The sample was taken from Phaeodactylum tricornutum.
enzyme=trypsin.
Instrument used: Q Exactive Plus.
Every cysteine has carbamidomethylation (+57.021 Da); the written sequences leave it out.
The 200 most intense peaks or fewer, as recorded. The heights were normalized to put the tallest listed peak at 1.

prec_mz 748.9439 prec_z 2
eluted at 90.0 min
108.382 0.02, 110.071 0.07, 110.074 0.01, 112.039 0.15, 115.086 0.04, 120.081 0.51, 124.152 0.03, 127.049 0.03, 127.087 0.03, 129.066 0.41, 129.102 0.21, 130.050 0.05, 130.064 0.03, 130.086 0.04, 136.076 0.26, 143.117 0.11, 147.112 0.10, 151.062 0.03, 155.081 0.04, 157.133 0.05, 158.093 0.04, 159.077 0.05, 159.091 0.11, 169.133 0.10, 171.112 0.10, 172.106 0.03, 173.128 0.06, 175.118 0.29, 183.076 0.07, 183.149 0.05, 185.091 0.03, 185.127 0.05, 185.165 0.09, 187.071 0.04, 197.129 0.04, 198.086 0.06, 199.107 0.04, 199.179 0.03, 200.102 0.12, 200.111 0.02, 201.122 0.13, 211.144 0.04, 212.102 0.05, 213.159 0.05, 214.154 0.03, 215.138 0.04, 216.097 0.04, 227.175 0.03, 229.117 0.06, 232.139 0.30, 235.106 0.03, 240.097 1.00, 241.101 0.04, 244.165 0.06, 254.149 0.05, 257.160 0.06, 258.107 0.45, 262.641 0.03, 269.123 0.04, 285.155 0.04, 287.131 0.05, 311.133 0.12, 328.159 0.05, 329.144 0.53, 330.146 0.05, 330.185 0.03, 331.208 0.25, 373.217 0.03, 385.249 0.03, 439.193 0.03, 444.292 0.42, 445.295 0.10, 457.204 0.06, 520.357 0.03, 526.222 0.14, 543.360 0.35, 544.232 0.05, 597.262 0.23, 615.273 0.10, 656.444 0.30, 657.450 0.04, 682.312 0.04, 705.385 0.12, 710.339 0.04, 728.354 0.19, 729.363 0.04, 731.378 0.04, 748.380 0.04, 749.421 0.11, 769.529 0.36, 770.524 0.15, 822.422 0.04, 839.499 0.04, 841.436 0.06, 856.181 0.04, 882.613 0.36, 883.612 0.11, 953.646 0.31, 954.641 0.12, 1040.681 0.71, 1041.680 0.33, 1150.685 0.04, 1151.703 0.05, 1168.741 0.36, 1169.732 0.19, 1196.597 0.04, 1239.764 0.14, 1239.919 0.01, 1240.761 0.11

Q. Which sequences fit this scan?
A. [+42.0106]-SQAQSALLLVIVGR (very strong)

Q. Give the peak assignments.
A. y1 = 175.118; y2 = 232.139; y3 = 331.208; y4 = 444.292; y5 = 543.360; y6 = 656.444; y7 = 769.529; y8 = 882.613; y9 = 953.646; y10 = 1040.681; y11 = 1168.741; y12 = 1239.764; b1 = 130.050; b2 = 258.107; b3 = 329.144; b4 = 457.204; b5 = 544.232; b6 = 615.273; b7 = 728.354; b8 = 841.436; y1-NH3 = 158.093; y11-NH3 = 1151.703; b2-H2O = 240.097; b3-H2O = 311.133; b4-H2O = 439.193; b5-H2O = 526.222; b6-H2O = 597.262; b7-H2O = 710.339; internal AL-CO = 157.133; internal SA = 159.077; internal QA-CO = 172.106; internal AL = 185.127; internal LV-CO = 185.165; internal QS-H2O = 198.086; internal LL-CO = 199.179; internal QA = 200.102; internal LV = 213.159; internal QS = 216.097; internal LL = 227.175; internal QAQ = 328.159; b2-H2O isotope = 241.101; b3 isotope = 330.146; y4 isotope = 445.295; y6 isotope = 657.450; b7 isotope = 729.363; y8 isotope = 883.612; y9 isotope = 954.641; y10 isotope = 1041.680; y12 isotope = 1240.761